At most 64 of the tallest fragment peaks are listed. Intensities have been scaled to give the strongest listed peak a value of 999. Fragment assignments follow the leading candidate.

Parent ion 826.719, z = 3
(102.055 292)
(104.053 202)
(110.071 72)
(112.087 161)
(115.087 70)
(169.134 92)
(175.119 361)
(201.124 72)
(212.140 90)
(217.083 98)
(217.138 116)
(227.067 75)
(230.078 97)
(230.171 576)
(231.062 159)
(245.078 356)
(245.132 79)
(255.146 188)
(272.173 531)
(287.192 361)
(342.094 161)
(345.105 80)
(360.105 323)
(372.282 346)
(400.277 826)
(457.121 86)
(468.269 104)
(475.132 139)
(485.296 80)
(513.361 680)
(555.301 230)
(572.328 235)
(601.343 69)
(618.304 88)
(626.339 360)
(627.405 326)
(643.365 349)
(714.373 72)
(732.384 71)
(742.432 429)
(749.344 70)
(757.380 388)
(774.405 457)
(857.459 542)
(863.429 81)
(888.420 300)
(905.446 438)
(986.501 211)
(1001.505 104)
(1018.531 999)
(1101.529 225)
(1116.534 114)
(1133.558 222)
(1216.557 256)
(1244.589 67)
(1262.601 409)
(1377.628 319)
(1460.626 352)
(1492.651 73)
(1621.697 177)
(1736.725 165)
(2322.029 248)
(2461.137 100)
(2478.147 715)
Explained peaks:
175.119: y1 +R
272.173: y2 +P
485.296: y4 +GR
572.328: y5 +S
643.365: y6 +A
774.405: y7 +M
905.446: y8 +M
1018.531: y9 +L
1133.558: y10 +D
1262.601: y11 +E
1377.628: y12 +D
1492.651: y13 +D
1621.697: y14 +E
1736.725: y15 +D
287.192: b1 +(+229.16)-G
400.277: b2 +I
513.361: b3 +I
627.405: b4 +N
742.432: b5 +D
857.459: b6 +D
986.501: b7 +E
1101.529: b8 +D
1216.557: b9 +D
1460.626: b11 +ED
255.146: y2-NH3
468.269: y4-NH3
555.301: y5-NH3
626.339: y6-NH3
757.380: y7-NH3
888.420: y8-NH3
1001.505: y9-NH3
1116.534: y10-NH3
1244.589: y11-H2O
372.282: a2
2478.147: parent
217.083: internal DE-CO
217.138: internal LM-CO
227.067: internal DE-H2O
230.078: internal ND
231.062: internal DD
245.078: internal DE
245.132: internal LM
342.094: internal DDE-H2O
345.105: internal NDD
360.105: internal DDE
475.132: internal DDED
102.055: immonium E
104.053: immonium M
112.087: immonium R-NH3
230.171: tag ion
Peptide call: (+229.16)-GIINDDEDDEDLMMASGRPR
Probability: 0.99
Molecular formula: C97[13C]4H165N28[15N]O39S2 | Monoisotopic mass: 2477.1365 Da | Share of listed intensity explained: 92% | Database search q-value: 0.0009 | Organism: Homo sapiens | Order taken from the database: G17-R18

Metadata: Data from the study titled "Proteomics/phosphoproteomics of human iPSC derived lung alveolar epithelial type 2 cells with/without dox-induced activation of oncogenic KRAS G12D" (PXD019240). The sample material stems from Homo sapiens. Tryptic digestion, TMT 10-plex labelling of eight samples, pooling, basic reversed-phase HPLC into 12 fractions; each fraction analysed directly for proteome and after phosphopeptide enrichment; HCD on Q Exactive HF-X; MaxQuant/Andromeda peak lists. Conditions of this sample: strain: iPSC line with NKX2-1 GFP and SFTPC tdTomato reporters; material: iPSC-derived alveolar epithelial type 2 cells; genotype: doxycycline-inducible KRAS G12D in AAVS1; extract: whole proteome; tmt mix: doxycycline vs vehicle. Digestion of the proteins employed trypsin. The mass spectrometer used for acquisition was Q Exactive HF-X. Fragment m/z values are singly charged equivalents where a charge could be assigned, and as recorded otherwise.